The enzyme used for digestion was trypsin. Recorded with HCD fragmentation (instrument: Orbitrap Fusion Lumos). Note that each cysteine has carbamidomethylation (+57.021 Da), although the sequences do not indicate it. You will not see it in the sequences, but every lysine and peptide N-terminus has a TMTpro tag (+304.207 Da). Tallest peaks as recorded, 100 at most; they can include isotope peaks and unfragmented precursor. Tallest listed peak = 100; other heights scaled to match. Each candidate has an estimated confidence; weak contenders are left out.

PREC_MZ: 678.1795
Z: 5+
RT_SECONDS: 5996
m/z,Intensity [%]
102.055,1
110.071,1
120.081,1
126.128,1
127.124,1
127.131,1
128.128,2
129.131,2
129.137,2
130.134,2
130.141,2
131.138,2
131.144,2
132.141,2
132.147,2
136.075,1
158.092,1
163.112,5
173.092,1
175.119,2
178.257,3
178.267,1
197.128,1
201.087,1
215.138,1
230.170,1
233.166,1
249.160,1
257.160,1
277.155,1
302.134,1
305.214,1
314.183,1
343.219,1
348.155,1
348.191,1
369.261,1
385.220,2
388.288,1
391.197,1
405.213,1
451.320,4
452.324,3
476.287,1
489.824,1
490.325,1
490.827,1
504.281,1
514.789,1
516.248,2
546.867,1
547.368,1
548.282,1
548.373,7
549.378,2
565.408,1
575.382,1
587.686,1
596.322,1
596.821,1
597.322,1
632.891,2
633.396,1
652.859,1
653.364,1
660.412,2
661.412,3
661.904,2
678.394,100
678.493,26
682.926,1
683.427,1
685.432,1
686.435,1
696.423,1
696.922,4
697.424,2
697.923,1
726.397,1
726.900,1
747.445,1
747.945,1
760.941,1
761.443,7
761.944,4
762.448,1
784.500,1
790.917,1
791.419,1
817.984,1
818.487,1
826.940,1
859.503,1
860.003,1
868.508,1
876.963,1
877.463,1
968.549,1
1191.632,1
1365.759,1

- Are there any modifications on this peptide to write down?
  No, nothing to report.

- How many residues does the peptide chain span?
  The peptide has 22 residues.

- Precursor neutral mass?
  That works out to 3385.861 Da: (m/z − 1.00728) × 5.

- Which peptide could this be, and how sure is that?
    KIEIGDGAELTAEFLYDEVHPK	near certain

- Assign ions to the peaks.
  451.320 = y1, 548.373 = y2, 685.432 = y3, 343.219 = y3 2+, 784.500 = y4, 514.789 = y6 2+, 1191.632 = y7, 596.322 = y7 2+, 652.859 = y8 2+, 726.397 = y9 2+, 790.917 = y10 2+, 876.963 = y12 2+, 369.261 = b1 2+, 490.325 = b3 2+, 546.867 = b4 2+, 575.382 = b5 2+, 632.891 = b6 2+, 696.922 = b8 2+, 761.443 = b9 2+, 817.984 = b10 2+, 868.508 = b11 2+, 968.549 = b13 2+, 859.503 = b11-H2O 2+, 860.003 = b11-NH3 2+, 173.092 = internal TA, 197.128 = internal LT-H2O, 201.087 = internal AE, 215.138 = internal LT, 249.160 = internal LY-CO, 277.155 = internal LY, 302.134 = internal TAE, 348.155 = internal AEF, 102.055 = immonium E, 110.071 = immonium H, 120.081 = immonium F, 136.075 = immonium Y, 305.214 = tag ion, 126.128 = tag reporter, 127.124 = tag reporter, 127.131 = tag reporter, 128.128 = tag reporter, 129.131 = tag reporter, 129.137 = tag reporter, 130.134 = tag reporter, 130.141 = tag reporter, 131.138 = tag reporter, 131.144 = tag reporter, 132.141 = tag reporter, 132.147 = tag reporter, 452.324 = y1 isotope, 490.827 = b3 2+ isotope, 547.368 = b4 2+ isotope, 549.378 = y2 isotope, 596.821 = y7 2+ isotope, 597.322 = y7 2+ 2nd isotope, 633.396 = b6 2+ isotope, 653.364 = y8 2+ isotope, 686.435 = y3 isotope, 697.424 = b8 2+ isotope, 697.923 = b8 2+ 2nd isotope, 726.900 = y9 2+ isotope, 761.944 = b9 2+ isotope, 762.448 = b9 2+ 2nd isotope, 791.419 = y10 2+ isotope, 818.487 = b10 2+ isotope, 877.463 = y12 2+ isotope

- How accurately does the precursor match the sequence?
  From the calculated m/z, 678.1791, an error of +0.6 ppm follows.

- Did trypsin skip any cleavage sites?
  1; cleavage was missed after K1.